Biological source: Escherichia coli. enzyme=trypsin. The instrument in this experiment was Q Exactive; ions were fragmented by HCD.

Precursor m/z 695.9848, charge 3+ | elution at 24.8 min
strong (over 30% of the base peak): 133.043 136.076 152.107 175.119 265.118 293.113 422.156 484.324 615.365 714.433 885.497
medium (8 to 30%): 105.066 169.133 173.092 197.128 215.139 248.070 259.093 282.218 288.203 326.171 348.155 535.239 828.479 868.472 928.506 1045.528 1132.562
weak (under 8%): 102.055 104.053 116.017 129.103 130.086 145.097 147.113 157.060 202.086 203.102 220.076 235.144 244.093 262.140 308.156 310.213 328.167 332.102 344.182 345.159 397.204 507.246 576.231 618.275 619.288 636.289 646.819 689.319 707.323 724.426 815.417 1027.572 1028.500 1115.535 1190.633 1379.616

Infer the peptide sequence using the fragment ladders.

Given a precursor m/z of 695.9848 and a charge of 3+, the neutral mass equals 2084.933 Da.

The y-ion series, read from the C-terminus, with a start of 19.018 (water plus a proton):
y1 175.119: +156.101 = R
y2 288.203: +113.084 = L/I
y ion 484.324: +196.121 = a gap consistent with P + V
y ion 615.365: +131.041 = M
y ion 714.433: +99.068 = V
y ion 828.479: +114.046 = N
y ion 885.497: +57.018 = G
y ion 1045.528: +160.031 = C(+57.02)
y ion 1132.562: +87.034 = S
y ion 1379.616: +247.054 = a gap consistent with C(+57.02) + S
Gap between the last y ion and the whole peptide (MH+): 706.32 = a gap (residues unknown)

Reading from the N-terminal end, the b series starts at a proton (1.007):
b2 293.113: +292.106 = a gap consistent with E + Y
b3 422.156: +129.043 = E
b4 535.239: +113.083 = L/I
b5 636.289: +101.050 = T
b6 707.323: +71.034 = A

Combined: <292.106>ELTA<247.054>SC(+57.02)GNVM<196.121>LR. These steps give only the mass of each gap. L = Leu or Ile.

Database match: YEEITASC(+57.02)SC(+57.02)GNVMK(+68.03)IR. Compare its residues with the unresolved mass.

292.106: YE, 292.106 by calculation
247.054: SC(+57.02), 247.063 by calculation
196.121: K(+68.03), 196.121 by calculation
Peptide mass: 2084.933 Da (calculated).

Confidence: almost certain, 99%
Marked peaks: imm(E) = 102.055 | imm(M) = 104.053 | imm(C(cam)) = 133.043 | imm(Y) = 136.076 | int(TA-CO) = 145.097 | int(TA) = 173.092 | y1 = 175.119 | int(IT-H2O) = 197.128 | int(IT) = 215.139 | int(SC(+57.02)-CO) = 220.076 | int(SC(+57.02)) = 248.070 | int(EE) = 259.093 | a2 = 265.118 | int(K(+68.03)I-CO) = 282.218 | y2 = 288.203 | b2 = 293.113 | int(K(+68.03)I) = 310.213 | int(EIT-H2O) = 326.171 | int(MK(+68.03)) = 328.167 | int(C(+57.02)GN) = 332.102 | int(EIT) = 344.182 | int(NVM) = 345.159 | b3 = 422.156 | y3 = 484.324 | a4 = 507.246 | b4 = 535.239 | y4 = 615.365 | b5-H2O = 618.275 | b5 = 636.289 | b6-H2O = 689.319 | b6 = 707.323 | y5 = 714.433 | y6 = 828.479 | y7-NH3 = 868.472 | y7 = 885.497 | y8-NH3 = 1028.500 | y8 = 1045.528 | y9-NH3 = 1115.535 | y9 = 1132.562 | y11 = 1379.616